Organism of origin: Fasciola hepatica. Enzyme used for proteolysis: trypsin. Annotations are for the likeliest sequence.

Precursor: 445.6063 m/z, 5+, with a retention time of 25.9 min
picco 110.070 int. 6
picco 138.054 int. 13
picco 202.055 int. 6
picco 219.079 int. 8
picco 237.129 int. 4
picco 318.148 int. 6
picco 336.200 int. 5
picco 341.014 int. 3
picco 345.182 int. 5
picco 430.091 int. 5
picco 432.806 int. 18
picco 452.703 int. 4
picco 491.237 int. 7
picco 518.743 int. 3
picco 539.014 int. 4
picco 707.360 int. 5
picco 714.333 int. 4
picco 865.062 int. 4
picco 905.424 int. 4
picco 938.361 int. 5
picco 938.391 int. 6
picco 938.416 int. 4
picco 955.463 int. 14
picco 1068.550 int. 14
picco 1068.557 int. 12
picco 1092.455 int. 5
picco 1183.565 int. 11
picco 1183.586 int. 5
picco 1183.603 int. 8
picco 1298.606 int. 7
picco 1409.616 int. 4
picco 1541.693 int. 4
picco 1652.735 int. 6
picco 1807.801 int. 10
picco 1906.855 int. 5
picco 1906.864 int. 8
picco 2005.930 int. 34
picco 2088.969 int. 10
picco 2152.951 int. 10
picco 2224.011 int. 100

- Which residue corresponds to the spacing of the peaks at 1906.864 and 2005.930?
  Spacing 99.066 -> valine (V), residue mass 99.068.

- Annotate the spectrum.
  imm H (110.070), b2 (219.079), b3 (318.148), VVH internal (336.200), y3-NH3 (345.182), parent-CH4SO⁵⁺ (432.806), y4 (491.237), y13²⁺ (714.333), y9 (955.463), y10 (1068.557), b10-CH4SO (1092.455), y11 (1183.586), y12 (1298.606), y13-H2O (1409.616), y14 (1541.693), y15-H2O (1652.735), y16 (1807.801), y17 (1906.864), y18 (2005.930), y19-CH4SO (2088.969), y19 (2152.951), parent (2224.011)

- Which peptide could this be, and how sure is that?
  AM[Oxidation]VVHENEDDLGRGGHEQSK (high, 99%)

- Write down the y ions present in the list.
  y4, y9, y10, y11, y12, y13, y14, y16, y17, y18 and y19.

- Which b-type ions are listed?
  b2 and b3.

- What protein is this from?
  Superoxide dismutase [Cu-Zn] (D915_003308, A0A2H1CLW2), residues 117 to 136; the same sequence is also encoded elsewhere (other genes: 1).